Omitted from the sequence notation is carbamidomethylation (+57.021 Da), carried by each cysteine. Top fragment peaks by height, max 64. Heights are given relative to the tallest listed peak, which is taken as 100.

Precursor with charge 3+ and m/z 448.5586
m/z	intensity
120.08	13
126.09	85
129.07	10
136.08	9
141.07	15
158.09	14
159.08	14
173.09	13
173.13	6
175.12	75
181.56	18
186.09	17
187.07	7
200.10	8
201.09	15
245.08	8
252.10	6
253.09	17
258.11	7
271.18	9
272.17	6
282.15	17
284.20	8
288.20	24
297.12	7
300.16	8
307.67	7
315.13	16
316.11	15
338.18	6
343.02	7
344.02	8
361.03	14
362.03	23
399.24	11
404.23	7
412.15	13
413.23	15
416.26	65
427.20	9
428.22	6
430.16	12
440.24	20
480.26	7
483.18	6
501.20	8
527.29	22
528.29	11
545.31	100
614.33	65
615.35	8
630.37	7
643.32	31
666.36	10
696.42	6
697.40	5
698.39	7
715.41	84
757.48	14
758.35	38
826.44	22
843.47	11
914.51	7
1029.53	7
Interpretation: GGAEDAQK(ac)EQIR
ID confidence: 99%
PTMs: acetylation on K8 | Molecular formula: C54H90N18O22 | Theoretical neutral mass: 1342.6477 Da | Precursor mass error: +4.7 ppm | Explained intensity: 66% | Bond coverage: 9 of 11 | Protein: FACT complex subunit SPT16 (SPT16, P32558) | Residues: 486-497 | Residues the ladder does not order: G1-A3
Interpreted peaks: 126.09 = Imm-K(ac)-NH3, 129.07 = GA internal, 158.09 = a3, 159.08 = DA-CO internal, 173.09 = AE-CO internal, 175.12 = y1, 186.09 = b3, 187.07 = DA internal, 200.10 = AQ internal, 201.09 = AE internal, 245.08 = ED internal, 258.11 = EQ internal, 271.18 = y2-NH3, 282.15 = K(ac)E-H2O internal, 288.20 = y2, 297.12 = b4-H2O, 300.16 = K(ac)E internal, 315.13 = b4, 316.11 = AED internal, 399.24 = y3-NH3, 412.15 = b5-H2O, 413.23 = y6-H2O++, 416.26 = y3, 428.22 = QK(ac)E internal, 430.16 = b5, 483.18 = b6-H2O, 501.20 = b6, 527.29 = y4-H2O, 545.31 = y4, 697.40 = y5-H2O, 698.39 = y5-NH3, 715.41 = y5, 826.44 = y6-NH3, 843.47 = y6, 914.51 = y7, 1029.53 = y8

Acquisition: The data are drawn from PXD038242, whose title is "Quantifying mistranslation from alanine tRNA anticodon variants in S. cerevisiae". The biological source of the sample is Saccharomyces cerevisiae. The sample: material: cells; medium: medium lacking leucine and uracil. The digestion used trypsin. Mass spectrometer Orbitrap Eclipse, fragmentation HCD.